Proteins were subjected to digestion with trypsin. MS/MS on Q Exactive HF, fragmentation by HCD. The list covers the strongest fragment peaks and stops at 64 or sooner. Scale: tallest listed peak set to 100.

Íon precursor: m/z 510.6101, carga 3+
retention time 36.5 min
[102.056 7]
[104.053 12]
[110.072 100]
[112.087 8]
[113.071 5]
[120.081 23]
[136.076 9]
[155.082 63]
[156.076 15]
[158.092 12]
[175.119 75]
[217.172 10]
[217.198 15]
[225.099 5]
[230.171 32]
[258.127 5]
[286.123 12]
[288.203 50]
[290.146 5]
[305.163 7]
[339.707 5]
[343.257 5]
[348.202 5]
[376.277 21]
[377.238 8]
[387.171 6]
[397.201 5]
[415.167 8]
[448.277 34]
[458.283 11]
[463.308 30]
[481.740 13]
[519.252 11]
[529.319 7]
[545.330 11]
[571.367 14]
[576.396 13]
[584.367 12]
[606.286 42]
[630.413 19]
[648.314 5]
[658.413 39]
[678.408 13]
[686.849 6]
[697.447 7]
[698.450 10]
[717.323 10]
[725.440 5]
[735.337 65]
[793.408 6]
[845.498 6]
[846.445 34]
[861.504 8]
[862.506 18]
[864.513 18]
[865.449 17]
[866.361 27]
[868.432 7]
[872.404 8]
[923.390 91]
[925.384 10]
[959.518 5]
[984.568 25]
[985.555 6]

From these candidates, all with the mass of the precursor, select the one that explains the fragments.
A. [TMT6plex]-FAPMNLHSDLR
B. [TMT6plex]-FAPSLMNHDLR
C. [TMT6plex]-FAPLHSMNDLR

C: [TMT6plex]-FAPLHSMNDLR. Ion types: b and y; matched: 5 for A, 5 for B and 8 for C.

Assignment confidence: very high
Ions assigned: [(104.053, "imm. M"), (110.072, "imm. H"), (112.087, "imm. R-NH3"), (120.081, "imm. F"), (158.092, "y1-NH3"), (175.119, "y1"), (230.171, "whole tag"), (288.203, "y2"), (348.202, "int(PLH)"), (377.238, "b1"), (448.277, "b2"), (545.330, "b3"), (648.314, "y5"), (658.413, "b4"), (872.404, "y7")]